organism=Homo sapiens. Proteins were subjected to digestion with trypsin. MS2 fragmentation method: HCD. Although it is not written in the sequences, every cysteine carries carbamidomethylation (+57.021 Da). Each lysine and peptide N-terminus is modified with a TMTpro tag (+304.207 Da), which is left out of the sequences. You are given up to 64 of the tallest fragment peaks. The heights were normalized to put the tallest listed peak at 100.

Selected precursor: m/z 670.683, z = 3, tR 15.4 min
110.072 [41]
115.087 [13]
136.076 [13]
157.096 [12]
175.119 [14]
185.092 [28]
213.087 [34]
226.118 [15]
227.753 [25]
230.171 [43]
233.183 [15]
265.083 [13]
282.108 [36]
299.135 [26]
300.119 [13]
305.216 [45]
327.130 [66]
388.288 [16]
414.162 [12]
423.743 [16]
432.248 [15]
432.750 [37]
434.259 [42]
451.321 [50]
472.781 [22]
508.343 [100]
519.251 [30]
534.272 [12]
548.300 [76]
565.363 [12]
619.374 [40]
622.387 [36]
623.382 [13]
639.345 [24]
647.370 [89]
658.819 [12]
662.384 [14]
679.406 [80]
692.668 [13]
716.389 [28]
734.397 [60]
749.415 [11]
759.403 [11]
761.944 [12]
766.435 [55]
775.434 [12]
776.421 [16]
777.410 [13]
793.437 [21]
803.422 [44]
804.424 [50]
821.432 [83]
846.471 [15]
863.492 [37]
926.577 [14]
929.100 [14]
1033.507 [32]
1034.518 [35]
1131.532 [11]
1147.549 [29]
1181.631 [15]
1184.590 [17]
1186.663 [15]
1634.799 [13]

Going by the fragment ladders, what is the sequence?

Since the precursor at m/z 670.683 has charge 3+, its neutral mass is 2009.027 Da.

y ladder, read from the C-terminal end, beginning with water plus a proton (19.018):
y1 451.321: +432.303 = K(+304.21)
y2 508.343: +57.022 = G
y3 622.387: +114.044 = N
y4 679.406: +57.019 = G
y5 766.435: +87.029 = S
y6 863.492: +97.057 = P
Subtracting the last y ion from MH+: 1146.54 = a gap, left open

b ladder as read from the N-terminus, with a proton (1.007) as the base:
b1 434.259: +433.252 = E with the terminal +304.21
b2 548.300: +114.041 = N
b3 647.370: +99.070 = V
b4 734.397: +87.027 = S
b5 821.432: +87.035 = S
b7 1033.507: +212.075 = a gap consistent with D + P
b8 1147.549: +114.042 = N

Together the steps give ENVSS[212.075]NPSGNGK, with each open stretch written as its mass.

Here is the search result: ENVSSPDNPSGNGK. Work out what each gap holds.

Gap 212.075 -> PD (212.080)
The whole peptide comes to 2009.031 Da, against 2009.027 measured.

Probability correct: 99%
Annotation: 157.096 is internal SP-CO, 185.092 is internal SP, 213.087 is internal PD, 282.108 is internal SPD-H2O, 299.135 is internal NPS, 300.119 is internal SPD, 305.216 is tag ion, 327.130 is internal PDN, 414.162 is internal SPDN, 432.248 is y(6)²⁺, 434.259 is b(1), 451.321 is y(1), 508.343 is y(2), 548.300 is b(2), 619.374 is a(3), 622.387 is y(3), 647.370 is b(3), 662.384 is y(4)-NH3, 679.406 is y(4), 716.389 is b(4)-H2O, 734.397 is b(4), 749.415 is y(5)-NH3, 766.435 is y(5), 793.437 is a(5), 803.422 is b(5)-H2O, 821.432 is b(5), 846.471 is y(6)-NH3, 863.492 is y(6), 1033.507 is b(7), 1034.518 is b(7) 13C, 1147.549 is b(8)